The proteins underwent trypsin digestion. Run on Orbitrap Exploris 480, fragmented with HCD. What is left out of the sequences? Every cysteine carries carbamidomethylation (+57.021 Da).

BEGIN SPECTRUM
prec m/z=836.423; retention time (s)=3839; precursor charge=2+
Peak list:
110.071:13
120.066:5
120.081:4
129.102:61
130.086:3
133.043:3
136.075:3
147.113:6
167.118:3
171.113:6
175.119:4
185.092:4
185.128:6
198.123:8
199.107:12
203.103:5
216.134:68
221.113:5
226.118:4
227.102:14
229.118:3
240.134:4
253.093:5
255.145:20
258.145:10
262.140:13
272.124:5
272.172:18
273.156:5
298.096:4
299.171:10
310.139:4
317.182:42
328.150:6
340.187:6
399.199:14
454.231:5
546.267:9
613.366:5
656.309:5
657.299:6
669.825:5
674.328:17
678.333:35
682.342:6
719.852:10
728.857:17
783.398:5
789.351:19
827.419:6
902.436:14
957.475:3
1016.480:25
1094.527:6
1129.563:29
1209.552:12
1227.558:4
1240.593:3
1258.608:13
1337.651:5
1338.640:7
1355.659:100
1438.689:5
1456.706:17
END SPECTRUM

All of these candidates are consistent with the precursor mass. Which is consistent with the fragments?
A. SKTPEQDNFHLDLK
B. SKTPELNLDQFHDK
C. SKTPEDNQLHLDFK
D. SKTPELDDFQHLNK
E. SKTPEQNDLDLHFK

Answer B: SKTPELNLDQFHDK. Looking at matched b and y ions, we get 9 for A, 16 for B, 9 for C, 10 for D and 9 for E.

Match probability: 0.99
Peak assignments: [(110.071, "imm. H"), (120.081, "imm. F"), (129.102, "y1-H2O"), (130.086, "y1-NH3"), (147.113, "y1"), (198.123, "b2-H2O"), (199.107, "b2-NH3"), (216.134, "b2"), (227.102, "internal PE"), (229.118, "internal LD"), (253.093, "internal HD"), (262.140, "y2"), (299.171, "b3-H2O"), (310.139, "internal TPE-H2O"), (317.182, "b3"), (328.150, "internal TPE"), (340.187, "internal PEL"), (399.199, "y3"), (454.231, "internal PELN"), (546.267, "y4"), (656.309, "y5-H2O"), (657.299, "y5-NH3"), (669.825, "y11-NH3++"), (674.328, "y5"), (678.333, "y11++"), (682.342, "internal PELNLD"), (719.852, "y12-H2O++"), (728.857, "y12++"), (789.351, "y6"), (827.419, "p-H2O++"), (902.436, "y7"), (1016.480, "y8"), (1129.563, "y9"), (1240.593, "y10-H2O"), (1258.608, "y10"), (1337.651, "y11-H2O"), (1338.640, "y11-NH3"), (1355.659, "y11"), (1438.689, "y12-H2O"), (1456.706, "y12")]